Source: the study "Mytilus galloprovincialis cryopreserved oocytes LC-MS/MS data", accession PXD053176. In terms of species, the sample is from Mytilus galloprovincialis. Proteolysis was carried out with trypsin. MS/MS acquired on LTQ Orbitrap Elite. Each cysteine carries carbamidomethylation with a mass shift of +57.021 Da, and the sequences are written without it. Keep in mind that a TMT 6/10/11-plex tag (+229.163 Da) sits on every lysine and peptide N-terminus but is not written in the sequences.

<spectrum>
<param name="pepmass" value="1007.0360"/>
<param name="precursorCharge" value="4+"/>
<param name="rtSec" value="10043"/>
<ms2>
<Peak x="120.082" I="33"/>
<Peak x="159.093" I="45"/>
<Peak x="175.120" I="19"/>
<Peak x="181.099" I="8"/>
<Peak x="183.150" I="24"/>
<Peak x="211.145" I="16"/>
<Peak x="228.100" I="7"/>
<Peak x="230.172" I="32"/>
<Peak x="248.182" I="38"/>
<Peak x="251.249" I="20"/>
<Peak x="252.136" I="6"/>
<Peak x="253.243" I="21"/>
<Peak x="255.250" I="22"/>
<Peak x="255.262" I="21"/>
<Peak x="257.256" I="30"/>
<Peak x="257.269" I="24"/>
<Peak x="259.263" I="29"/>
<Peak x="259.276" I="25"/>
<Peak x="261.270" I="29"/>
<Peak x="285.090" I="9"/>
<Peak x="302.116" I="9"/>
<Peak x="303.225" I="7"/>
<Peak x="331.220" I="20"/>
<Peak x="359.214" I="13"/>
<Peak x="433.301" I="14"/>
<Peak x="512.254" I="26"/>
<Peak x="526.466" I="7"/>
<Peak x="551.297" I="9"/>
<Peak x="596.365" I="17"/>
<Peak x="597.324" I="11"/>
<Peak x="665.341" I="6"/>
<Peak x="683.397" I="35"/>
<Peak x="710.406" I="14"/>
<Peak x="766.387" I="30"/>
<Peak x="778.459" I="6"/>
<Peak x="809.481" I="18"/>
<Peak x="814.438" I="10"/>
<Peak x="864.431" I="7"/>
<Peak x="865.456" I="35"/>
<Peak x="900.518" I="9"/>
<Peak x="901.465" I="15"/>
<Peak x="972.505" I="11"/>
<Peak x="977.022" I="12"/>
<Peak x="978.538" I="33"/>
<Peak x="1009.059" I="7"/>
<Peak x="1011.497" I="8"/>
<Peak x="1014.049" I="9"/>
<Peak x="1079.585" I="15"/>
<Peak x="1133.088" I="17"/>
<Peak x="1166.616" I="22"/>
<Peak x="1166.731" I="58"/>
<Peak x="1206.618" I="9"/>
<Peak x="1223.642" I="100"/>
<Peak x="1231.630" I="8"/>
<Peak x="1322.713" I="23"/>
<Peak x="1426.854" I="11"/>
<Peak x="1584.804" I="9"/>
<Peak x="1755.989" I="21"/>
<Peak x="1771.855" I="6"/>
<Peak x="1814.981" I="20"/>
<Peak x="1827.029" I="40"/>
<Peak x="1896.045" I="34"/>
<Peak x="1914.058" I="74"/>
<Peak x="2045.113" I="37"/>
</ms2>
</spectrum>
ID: EHTLVKPYQGSGASMPLWDFVGSTLVTNNYVR
Reliability: 0.99
Chemical formula: C177[13C]8H284N44[15N]2O52S
Calculated mass: 4024.0923 Da
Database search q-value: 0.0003
From protein: Lectin, mannose-binding 2 (MGAL_10B082932, A0A8B6ECB0)
Location: 33-64
Precursor neutral mass: 4024.115 Da
Stretches of unproven order: H2-T3, P7-Y8, Q9-G12, P16-W18, D19-F20, N29-V31
Fragment assignments:
- y11, 1223.642
- b14, 1914.058
- b6, 1166.731
- immonium W, 159.093
- b13, 1827.029
- b15, 2045.113
- y7, 865.456
- b14-18, 1896.045
- y8, 978.538
- immonium F, 120.082
- cleaved tag, 230.172
- y6, 766.387
- internal PLWD, 512.254
- internal PL-28, 183.150
- y12, 1322.713
- y10, 1166.616
- b12, 1755.989
- a1, 331.220
- y1, 175.120
- b5, 809.481
- internal PL, 211.145
- y9, 1079.585
- b4, 710.406
- b1, 359.214
- b3, 597.324
- b8, 1426.854
- b18^3, 814.438
- y11-17, 1206.618
- b15-18^2, 1014.049
- y4, 551.297
- y14, 1584.804
- internal WD, 302.116
- y5, 665.341